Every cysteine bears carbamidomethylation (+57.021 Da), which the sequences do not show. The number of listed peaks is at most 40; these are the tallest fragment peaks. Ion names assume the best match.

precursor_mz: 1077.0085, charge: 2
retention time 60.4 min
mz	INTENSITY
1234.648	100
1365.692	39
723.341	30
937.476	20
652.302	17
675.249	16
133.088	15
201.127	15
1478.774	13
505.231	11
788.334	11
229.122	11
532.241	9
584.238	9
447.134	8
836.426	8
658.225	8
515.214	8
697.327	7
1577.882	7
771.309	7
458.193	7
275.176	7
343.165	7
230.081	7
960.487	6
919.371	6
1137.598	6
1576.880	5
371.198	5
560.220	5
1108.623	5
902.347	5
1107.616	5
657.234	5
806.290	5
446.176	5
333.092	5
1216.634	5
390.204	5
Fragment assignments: y2 at 275.176, y3 at 390.204, y4 at 505.231, y5 at 652.302, y6 at 723.341, y7 at 836.426, y8 at 937.476, y10 at 1137.598, y11 at 1234.648, y12 at 1365.692, y13 at 1478.774, b2 at 229.122, b3 at 343.165, b4 at 458.193, b5 at 515.214, b6 at 675.249, b7 at 788.334, b8 at 919.371, y11-H2O at 1216.634, b6-H2O at 657.234, b6-NH3 at 658.225, b7-NH3 at 771.309, b8-NH3 at 902.347, a2 at 201.127, internal-ND at 230.081, internal-DGC at 333.092, internal-DGCI at 446.176, internal-NDGC at 447.134
Best match: DINDGCIMPSITIAFDDQK, probability 90%
Modifications: only the fixed ones | Share of listed intensity explained: 82% | Cleavages seen: 15 of 18 | Source protein: DUF262 domain-containing protein (CNY62_09885, A0A291KHV5) | Neutral mass: 2152.002 Da | Order not shown by the fragments: D1-I2, S10-I11, Q18-K19

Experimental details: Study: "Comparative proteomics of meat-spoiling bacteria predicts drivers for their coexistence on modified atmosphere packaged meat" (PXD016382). Sample details: material: bacterial cells; medium: meat simulation medium; time: exponential growth phase. Enzymatic digestion was performed using trypsin. MS2 spectra: HCD, acquired on Q Exactive HF-X.